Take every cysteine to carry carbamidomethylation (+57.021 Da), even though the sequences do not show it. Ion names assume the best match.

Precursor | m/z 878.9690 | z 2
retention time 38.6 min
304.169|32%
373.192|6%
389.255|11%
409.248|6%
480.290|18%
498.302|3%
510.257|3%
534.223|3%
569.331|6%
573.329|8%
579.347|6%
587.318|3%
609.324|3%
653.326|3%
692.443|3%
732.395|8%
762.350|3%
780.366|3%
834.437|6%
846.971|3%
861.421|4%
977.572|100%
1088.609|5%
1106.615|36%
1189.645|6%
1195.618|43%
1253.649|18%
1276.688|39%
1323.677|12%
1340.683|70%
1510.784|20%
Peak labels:
304.169,b3
409.248,y3
480.290,y4
569.331,int PSTLVA
579.347,y5
587.318,b6-CH4SO
692.443,y6
762.350,b7-H2O
780.366,b7
846.971,parent-CH4SO++
977.572,y9
1088.609,y10-H2O
1106.615,y10
1189.645,y11-CH4SO
1253.649,y11
1276.688,y12-CH4SO
1323.677,y12-NH3
1340.683,y12
1510.784,y14
Leading candidate: VFGISM(+15.99)EPSTLVAYVK - 0.99
PTMs: oxidation on M6
Elemental formula: C81H129N17O24S
Matched intensity: 79%
Cleavages seen: 10 of 15
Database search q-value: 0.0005
Order not shown by the fragments: V1-F2, P8-T10, Y14-K16

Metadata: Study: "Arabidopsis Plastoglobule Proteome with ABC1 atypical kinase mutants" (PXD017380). Derived from Arabidopsis thaliana. The sample: strain: Col-0; time: 2.5 weeks growth; medium: soil, 16 hour photoperiod. The digest was prepared with trypsin. Source instrument: Q Exactive.